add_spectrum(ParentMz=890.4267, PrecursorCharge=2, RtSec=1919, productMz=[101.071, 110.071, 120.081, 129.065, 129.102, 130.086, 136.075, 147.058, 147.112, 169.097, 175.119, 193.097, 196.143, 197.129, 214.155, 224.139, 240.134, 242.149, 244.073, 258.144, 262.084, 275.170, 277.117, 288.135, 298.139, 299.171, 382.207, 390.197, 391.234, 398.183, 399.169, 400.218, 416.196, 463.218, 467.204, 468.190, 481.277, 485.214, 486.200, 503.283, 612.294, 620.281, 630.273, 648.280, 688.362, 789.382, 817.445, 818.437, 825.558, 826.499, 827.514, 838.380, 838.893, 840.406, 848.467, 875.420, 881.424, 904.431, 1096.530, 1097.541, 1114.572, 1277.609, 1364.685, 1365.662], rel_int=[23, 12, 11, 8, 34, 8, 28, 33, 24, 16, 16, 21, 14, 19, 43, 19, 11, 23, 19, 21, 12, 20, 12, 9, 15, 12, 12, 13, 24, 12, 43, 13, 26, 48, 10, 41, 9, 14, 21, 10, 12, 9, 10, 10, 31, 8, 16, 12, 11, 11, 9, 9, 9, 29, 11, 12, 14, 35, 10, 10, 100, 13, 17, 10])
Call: (+43.01)-QLMSYPLSEGQLDQK
Posterior probability: 0.90
Other contenders: nothing close
Molecular formula: C76H122N20O27S
Theoretical neutral mass: 1778.8509 Da
Intensity explained: 45%
Cleavages seen: 8 of 14
Species: Homo sapiens
Assignments:
101.071: imm Q
129.102: y1-H2O
130.086: y1-NH3
136.075: imm Y
147.112: y1
258.144: y2-NH3
275.170: y2
299.171: int. GQL
390.197: y3
398.183: b3-H2O
399.169: b3-NH3
416.196: b3
485.214: b4-H2O
486.200: b4-NH3
503.283: y4
612.294: int. PLSEGQ
648.280: b5-H2O
688.362: y6
881.424: parent-H2O^2
904.431: y8
1097.541: y10-NH3
1114.572: y10
1364.685: y12

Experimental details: The sample material stems from Homo sapiens. Sample details: run type: fraction series; strain: MHCC97H; material: cells; health: hepatocellular carcinoma; method: Q Exactive, data-dependent LC-MS/MS. Dissociation method: HCD.